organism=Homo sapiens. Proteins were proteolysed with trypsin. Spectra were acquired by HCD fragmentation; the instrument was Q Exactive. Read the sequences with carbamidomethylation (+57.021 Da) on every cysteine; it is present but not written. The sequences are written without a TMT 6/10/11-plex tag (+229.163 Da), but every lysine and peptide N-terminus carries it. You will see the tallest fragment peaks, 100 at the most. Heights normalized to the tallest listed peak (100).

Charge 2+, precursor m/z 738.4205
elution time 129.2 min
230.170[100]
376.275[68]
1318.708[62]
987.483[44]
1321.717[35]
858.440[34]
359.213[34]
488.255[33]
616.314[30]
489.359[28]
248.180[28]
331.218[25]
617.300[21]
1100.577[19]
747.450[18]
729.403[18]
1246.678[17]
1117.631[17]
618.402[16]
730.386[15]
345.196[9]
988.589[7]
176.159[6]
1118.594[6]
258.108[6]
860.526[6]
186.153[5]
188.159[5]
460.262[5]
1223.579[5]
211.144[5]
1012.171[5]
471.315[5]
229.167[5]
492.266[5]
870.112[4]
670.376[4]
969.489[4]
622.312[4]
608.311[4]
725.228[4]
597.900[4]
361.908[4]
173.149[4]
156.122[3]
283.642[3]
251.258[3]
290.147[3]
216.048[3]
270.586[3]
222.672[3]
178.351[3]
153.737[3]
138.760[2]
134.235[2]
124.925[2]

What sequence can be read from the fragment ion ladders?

Precursor: m/z 738.4205; charge: 2+; neutral mass: 1474.826 Da.

y ions: C-terminus first, starting mass water plus a proton (19.018):
y1 376.275: +357.257 = K(+229.16)
y2 489.359: +113.084 = L/I
y3 618.402: +129.043 = E
y4 747.450: +129.048 = E
y5 860.526: +113.076 = L/I
y6 988.589: +128.063 = Q
y7 1117.631: +129.042 = E
Delta mass, final y ion to intact peptide (MH+): 358.20 = E with the terminal +229.16

With a proton (1.007) as the starting point, the b ladder from the N-terminus reads:
b1 359.213: +358.206 = E with the terminal +229.16
b2 488.255: +129.042 = E
b3 616.314: +128.059 = Q
b4 729.403: +113.089 = L/I
b5 858.440: +129.037 = E
b6 987.483: +129.043 = E
b7 1100.577: +113.094 = L/I
Spacing between the final b ion and MH+ minus water: 357.25 = K(+229.16)

Result: EEQIEELK, 1474.828 Da (calculated). Note that the steps do not separate L from I.

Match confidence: 99%
Assigned peaks: 230.170 is cleaved tag; 258.108 is EQ internal; 331.218 is a1; 359.213 is b1; 376.275 is y1; 460.262 is a2; 488.255 is b2; 489.359 is y2; 616.314 is b3; 618.402 is y3; 729.403 is b4; 747.450 is y4; 858.440 is b5; 860.526 is y5; 987.483 is b6; 988.589 is y6; 1100.577 is b7; 1117.631 is y7